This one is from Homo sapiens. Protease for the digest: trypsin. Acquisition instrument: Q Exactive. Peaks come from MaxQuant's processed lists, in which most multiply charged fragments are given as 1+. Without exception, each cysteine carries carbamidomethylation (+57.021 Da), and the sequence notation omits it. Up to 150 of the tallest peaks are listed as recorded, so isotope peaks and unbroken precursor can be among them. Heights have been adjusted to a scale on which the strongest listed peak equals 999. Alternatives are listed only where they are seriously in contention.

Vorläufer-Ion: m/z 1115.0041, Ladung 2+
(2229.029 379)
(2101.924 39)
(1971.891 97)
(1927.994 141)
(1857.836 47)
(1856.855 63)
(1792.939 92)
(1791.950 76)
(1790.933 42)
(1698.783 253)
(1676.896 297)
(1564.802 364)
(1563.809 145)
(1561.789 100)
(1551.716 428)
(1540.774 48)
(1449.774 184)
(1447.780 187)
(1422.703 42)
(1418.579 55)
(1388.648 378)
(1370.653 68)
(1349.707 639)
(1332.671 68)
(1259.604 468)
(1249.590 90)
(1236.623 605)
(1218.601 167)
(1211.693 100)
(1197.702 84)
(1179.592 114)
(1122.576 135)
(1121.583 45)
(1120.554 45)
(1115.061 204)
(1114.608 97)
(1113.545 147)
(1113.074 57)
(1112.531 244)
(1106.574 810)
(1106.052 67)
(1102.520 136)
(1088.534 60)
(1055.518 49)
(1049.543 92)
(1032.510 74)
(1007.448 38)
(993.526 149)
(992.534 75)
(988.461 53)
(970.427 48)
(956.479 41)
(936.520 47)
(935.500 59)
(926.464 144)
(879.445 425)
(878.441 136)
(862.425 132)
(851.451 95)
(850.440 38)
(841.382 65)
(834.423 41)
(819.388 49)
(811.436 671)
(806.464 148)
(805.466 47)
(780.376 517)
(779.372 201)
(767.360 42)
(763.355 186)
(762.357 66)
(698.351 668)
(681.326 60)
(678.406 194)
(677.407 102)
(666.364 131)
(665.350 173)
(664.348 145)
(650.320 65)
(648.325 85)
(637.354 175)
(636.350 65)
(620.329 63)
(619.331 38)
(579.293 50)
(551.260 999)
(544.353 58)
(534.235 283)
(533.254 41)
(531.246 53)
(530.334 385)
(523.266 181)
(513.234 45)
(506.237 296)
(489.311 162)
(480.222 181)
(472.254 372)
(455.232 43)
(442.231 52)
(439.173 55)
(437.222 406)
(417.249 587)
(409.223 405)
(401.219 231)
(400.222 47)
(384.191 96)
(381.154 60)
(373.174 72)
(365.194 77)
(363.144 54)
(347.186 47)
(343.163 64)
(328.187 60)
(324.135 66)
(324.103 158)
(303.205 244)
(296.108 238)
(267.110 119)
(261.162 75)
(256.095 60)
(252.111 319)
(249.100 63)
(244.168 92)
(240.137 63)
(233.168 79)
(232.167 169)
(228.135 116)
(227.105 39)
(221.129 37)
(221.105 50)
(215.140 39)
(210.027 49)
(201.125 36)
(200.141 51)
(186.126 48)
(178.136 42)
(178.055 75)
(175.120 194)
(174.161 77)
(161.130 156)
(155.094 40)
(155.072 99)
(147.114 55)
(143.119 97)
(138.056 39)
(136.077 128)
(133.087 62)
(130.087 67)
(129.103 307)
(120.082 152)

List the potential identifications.
KEDGTFYEFGEDIPEAPER (prob. 99%)

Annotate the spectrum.
| m/z | ion |
|---|---|
| 120.082 | F immonium |
| 136.077 | Y immonium |
| 175.120 | y1 |
| 240.137 | b2-H2O |
| 373.174 | b3 |
| 384.191 | y3-NH3 |
| 401.219 | y3 |
| 455.232 | y4-NH3 |
| 472.254 | y4 |
| 513.234 | b5-H2O |
| 531.246 | b5 |
| 681.326 | y6-NH3 |
| 698.351 | y6 |
| 767.360 | y13-H2O++ |
| 811.436 | y7 |
| 841.382 | b7 |
| 926.464 | y8 |
| 970.427 | b8 |
| 1055.518 | y9 |
| 1112.531 | y10 |
| 1259.604 | y11 |
| 1370.653 | y12-H2O |
| 1388.648 | y12 |
| 1418.579 | b12 |
| 1551.716 | y13 |
| 1698.783 | y14 |
| 1856.855 | y16 |
| 1971.891 | y17 |
| 2229.029 | parent |

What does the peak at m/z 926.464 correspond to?
m/z 926.464 is y8: the last 8 residues (DIPEAPER), charge 1+.

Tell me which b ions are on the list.
b3, b5, b7, b8 and b12.

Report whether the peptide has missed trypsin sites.
Missed sites: 1, after K1.

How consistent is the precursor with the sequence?
The computed m/z is 1115.0028; the error is therefore +1.2 ppm.